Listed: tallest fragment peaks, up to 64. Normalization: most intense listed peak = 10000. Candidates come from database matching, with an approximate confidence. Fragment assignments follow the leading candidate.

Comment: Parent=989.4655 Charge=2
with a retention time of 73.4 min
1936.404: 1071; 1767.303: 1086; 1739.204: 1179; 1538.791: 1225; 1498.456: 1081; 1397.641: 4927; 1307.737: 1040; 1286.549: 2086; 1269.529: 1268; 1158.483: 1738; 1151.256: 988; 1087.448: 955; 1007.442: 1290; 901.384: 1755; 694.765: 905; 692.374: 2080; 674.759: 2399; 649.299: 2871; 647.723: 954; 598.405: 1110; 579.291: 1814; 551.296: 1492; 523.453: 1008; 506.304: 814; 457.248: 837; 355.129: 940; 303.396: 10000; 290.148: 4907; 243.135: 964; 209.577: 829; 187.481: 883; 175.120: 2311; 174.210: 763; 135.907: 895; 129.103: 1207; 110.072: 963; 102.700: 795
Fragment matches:
* 110.072 = Imm-H
* 175.120 = y1
* 243.135 = b2
* 290.148 = y2
* 551.296 = a5
* 579.291 = b5
* 649.299 = y5
* 692.374 = b6
* 901.384 = y7
* 1158.483 = y9
* 1269.529 = y10-NH3
* 1286.549 = y10
Proposed peptides: {"LEQAHLQQEHDMLDDR": "secure, 99%"}
Modifications: none
Molecular formula: C81H128N26O30S
Theoretical neutral mass: 1976.9010 Da
Error: +7.8 ppm
Matched intensity: 38%
Bonds covered: 8 of 15
Protein match: LD27581p (Syx13, Q9VU45)
Location: 178-193
Organism: Drosophila melanogaster
Observed mass: 1976.916 Da

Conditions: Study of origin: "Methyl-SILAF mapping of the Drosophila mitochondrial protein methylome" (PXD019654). organism=Drosophila melanogaster. Larvae grown on holidic food with light or isotope-labelled serine; total larval proteins reduced, alkylated, trypsin-digested, desalted on C18; LC-MS/MS on Q Exactive HF. The proteins had been digested by trypsin. Spectra were acquired by HCD fragmentation.